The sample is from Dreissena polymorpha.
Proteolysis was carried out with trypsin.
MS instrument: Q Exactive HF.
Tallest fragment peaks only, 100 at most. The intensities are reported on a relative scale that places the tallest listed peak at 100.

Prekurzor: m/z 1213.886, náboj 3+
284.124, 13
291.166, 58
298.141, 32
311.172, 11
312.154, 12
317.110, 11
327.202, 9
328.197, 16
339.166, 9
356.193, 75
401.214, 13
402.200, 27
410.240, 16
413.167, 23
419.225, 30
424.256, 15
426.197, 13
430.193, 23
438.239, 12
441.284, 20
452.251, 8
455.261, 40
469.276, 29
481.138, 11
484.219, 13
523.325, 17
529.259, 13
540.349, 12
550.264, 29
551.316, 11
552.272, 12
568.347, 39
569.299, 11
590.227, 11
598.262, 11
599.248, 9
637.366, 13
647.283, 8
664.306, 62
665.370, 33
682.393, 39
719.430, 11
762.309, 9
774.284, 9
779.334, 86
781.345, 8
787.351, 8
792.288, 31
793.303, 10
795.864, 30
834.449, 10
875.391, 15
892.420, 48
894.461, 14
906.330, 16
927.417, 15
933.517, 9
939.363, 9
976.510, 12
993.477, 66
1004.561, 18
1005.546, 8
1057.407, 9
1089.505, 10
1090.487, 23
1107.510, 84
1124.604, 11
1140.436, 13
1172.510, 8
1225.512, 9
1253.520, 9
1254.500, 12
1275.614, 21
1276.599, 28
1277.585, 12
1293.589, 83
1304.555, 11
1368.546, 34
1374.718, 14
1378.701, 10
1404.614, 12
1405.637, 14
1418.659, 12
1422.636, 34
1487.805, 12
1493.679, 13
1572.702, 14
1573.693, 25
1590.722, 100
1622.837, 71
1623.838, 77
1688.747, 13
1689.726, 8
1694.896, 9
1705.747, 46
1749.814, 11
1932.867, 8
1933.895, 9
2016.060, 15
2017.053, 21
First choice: IGGQIVNPDVMM[Oxidation]SDFSGGIDPAEWNTLDNMQSGK
ID confidence: uncertain, 60%
Could also be: IGGQIVNPDVM[Oxidation]MSDFSGGIDPAEWNTLDNMQSGK [uncertain, 40%]
Positional isomers that this scan does not fully resolve.
Species: Dreissena polymorpha
Explained peaks, taking the likeliest candidate:
284.124 → internal DPA
291.166 → y3
298.141 → internal PAE
311.172 → internal VNP
312.154 → internal PDV
327.202 → internal IVN
328.197 → a4
339.166 → b4-NH3
356.193 → b4
401.214 → y4-H2O
402.200 → y4-NH3
413.167 → internal DPAE
419.225 → y4
424.256 → internal IVNP
426.197 → internal VNPD
441.284 → a5
452.251 → b5-NH3
455.261 → internal QIVN
469.276 → b5
481.138 → internal MM[Oxidation]SD
484.219 → internal PAEW
540.349 → a6
550.264 → y5
551.316 → b6-NH3
568.347 → b6
590.227 → internal PDVMM[Oxidation]
598.262 → internal PAEWN
647.283 → y6-NH3
664.306 → y6
682.393 → b7
762.309 → y7-NH3
779.334 → y7
787.351 → y14-NH3++
795.864 → y14++
875.391 → y8-NH3
892.420 → y8
894.461 → b9
976.510 → b10-NH3
993.477 → y9
1089.505 → y10-H2O
1090.487 → y10-NH3
1107.510 → y10
1293.589 → y11
1404.614 → y12-H2O
1422.636 → y12
1493.679 → y13
1572.702 → y14-H2O
1573.693 → y14-NH3
1590.722 → y14
1705.747 → y15
1932.867 → y18